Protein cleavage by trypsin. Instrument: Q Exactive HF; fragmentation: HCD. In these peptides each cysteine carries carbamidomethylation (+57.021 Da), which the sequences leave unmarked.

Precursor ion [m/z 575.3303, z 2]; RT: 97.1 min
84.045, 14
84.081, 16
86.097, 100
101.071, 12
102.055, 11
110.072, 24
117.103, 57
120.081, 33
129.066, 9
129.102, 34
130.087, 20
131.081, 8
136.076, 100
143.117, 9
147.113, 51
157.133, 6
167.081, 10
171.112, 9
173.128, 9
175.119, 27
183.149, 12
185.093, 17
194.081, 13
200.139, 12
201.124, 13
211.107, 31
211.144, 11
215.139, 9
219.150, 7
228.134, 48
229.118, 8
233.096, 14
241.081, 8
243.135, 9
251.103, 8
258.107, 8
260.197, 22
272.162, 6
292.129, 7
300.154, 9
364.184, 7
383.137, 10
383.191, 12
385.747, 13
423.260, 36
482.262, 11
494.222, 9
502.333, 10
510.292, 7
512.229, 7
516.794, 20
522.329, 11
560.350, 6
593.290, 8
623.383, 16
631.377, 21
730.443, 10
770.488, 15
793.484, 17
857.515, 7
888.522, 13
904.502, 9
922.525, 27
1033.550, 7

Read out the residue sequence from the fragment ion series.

The precursor appears at m/z 575.3303 with charge 2+; its neutral mass is 1148.646 Da.

Reading from the C-terminal end, the y series starts at water plus a proton (19.018):
y1 147.113: +128.095 = K
y2 260.197: +113.084 = L/I
y3 423.260: +163.063 = Y
y4 522.329: +99.069 = V
y5 623.383: +101.054 = T
y7 793.484: +170.101 = possibly A + V, or G + L/I
y8 922.525: +129.041 = E
What remains between the final y ion and the whole peptide (MH+)? 227.13 = possibly A + R, or L/I + N, or Q + V

Reading, N- to C-terminus: [227.13]E[170.101]TVYLK (unresolved stretches are given as masses). L = Leu or Ile.

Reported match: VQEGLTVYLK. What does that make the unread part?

VQ accounts for the 227.13 gap (calc. 227.127).
GL accounts for the 170.101 gap (calc. 170.106).
Whole peptide: calculated 1148.644 Da, measured 1148.646.

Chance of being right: 0.99
Annotation: {"imm E-H2O": 84.045, "imm K-NH3": 84.081, "imm L/I": 86.097, "imm Q": 101.071, "imm E": 102.055, "y1-H2O": 129.102, "y1-NH3": 130.087, "imm Y": 136.076, "internal GL-CO": 143.117, "y1": 147.113, "internal GL": 171.112, "internal TV-CO": 173.128, "a2": 200.139, "internal TV": 201.124, "b2-NH3": 211.107, "internal LT": 215.139, "b2": 228.134, "internal QE": 258.107, "y2": 260.197, "internal GLT": 272.162, "internal EGL": 300.154, "y3": 423.260, "y9-H2O 2+": 516.794, "y4": 522.329, "y5": 623.383, "y7": 793.484, "y8": 922.525, "y9-NH3": 1033.550}